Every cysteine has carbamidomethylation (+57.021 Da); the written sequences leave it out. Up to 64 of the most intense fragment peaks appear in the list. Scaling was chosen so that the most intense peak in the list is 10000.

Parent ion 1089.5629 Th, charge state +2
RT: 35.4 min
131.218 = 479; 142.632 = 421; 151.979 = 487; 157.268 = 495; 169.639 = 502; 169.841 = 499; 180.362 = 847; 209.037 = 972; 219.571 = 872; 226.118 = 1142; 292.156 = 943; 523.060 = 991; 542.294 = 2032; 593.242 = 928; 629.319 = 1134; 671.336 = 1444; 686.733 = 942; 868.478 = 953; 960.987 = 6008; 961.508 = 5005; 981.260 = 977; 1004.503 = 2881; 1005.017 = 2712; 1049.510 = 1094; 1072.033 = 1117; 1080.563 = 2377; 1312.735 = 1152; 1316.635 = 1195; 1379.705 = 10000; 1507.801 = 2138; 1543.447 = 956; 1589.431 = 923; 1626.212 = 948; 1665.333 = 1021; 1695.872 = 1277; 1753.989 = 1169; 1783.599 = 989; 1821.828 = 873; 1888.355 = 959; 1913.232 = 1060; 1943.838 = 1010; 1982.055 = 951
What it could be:
  AVSPQSTKPMAESITYAAVAR | fairly confident, 90%
Monoisotopic mass: 2177.1151 Da | Matched intensity: 45%
Identified fragments:
y10: 1080.563
y13: 1379.705
y14: 1507.801
y16: 1695.872
y18++: 960.987
y19++: 1004.503
b7: 671.336
internal PQ: 226.118
internal PQSTK: 542.294

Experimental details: The spectra were recorded with HCD fragmentation. Source: synthetic peptides.